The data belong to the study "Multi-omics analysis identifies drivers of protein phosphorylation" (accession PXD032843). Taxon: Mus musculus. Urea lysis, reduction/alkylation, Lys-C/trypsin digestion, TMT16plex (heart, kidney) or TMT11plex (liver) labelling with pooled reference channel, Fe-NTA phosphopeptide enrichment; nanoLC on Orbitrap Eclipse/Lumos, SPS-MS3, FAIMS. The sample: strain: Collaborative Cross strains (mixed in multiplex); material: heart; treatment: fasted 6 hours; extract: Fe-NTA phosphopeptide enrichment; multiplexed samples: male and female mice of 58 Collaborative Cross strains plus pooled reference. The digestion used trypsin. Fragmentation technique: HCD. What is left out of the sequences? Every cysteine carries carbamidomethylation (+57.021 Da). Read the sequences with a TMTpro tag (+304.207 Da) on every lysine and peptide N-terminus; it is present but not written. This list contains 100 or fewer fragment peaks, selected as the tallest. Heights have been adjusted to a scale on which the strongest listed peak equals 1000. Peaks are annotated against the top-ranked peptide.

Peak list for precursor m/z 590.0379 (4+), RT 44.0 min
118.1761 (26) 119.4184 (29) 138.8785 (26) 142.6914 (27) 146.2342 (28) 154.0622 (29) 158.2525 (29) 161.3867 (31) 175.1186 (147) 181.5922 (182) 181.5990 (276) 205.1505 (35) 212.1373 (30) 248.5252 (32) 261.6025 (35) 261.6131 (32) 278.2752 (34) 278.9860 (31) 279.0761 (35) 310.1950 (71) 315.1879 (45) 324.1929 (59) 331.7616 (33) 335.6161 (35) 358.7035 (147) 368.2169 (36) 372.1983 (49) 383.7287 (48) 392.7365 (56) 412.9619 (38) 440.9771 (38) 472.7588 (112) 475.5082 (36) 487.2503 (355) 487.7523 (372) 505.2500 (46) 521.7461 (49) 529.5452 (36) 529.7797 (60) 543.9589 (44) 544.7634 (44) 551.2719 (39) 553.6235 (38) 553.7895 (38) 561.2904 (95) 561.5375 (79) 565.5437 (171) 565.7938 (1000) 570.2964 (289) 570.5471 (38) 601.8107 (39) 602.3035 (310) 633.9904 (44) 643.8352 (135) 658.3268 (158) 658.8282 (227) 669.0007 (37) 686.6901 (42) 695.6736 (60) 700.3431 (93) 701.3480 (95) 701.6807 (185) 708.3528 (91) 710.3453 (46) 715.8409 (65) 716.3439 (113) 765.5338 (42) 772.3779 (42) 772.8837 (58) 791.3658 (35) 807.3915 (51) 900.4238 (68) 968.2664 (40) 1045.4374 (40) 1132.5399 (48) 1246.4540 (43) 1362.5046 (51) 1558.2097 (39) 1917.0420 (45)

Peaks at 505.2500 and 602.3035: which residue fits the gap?
The peaks are 97.0535 apart, matching proline (P) with residue mass 97.0528.

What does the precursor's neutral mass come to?
2356.122 Da, found by subtracting 1.00728 from the m/z and multiplying the difference by 4.

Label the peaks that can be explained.
175.1186 -> y1, 505.2500 -> y4, 602.3035 -> y5, 487.2503 -> y8++, 544.7634 -> y9++, 658.3268 -> y11++, 715.8409 -> y12++, 772.3779 -> y13++, 324.1929 -> b3++, 521.7461 -> b6++, 315.1879 -> b3-H2O++, 358.7035 -> b4-H3PO4++, 472.7588 -> b6-H3PO4++, 529.7797 -> b7-H3PO4++, 643.8352 -> b9-H3PO4++, 791.3658 -> b11-H2O++, 565.5437 -> precursor-H3PO4++++, 372.1983 -> internal SQR, 487.7523 -> y8++ isotope, 658.8282 -> y11++ isotope, 716.3439 -> y12++ isotope, 772.8837 -> y13++ isotope

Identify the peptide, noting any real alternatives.
  RGES[+79.9663]LDNLDSQRPGSWR	near certain, 99%

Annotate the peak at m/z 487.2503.
m/z: 487.2503 | Ion: y8++ | Description: the last 8 residues (SQRPGSWR), charge 2+

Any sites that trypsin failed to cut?
n = 1; after R1.

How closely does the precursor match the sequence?
With a calculated m/z of 590.0384, the error comes to -0.9 ppm.

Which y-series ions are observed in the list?
y1, y4, y5, y8, y9, y11, y12 and y13.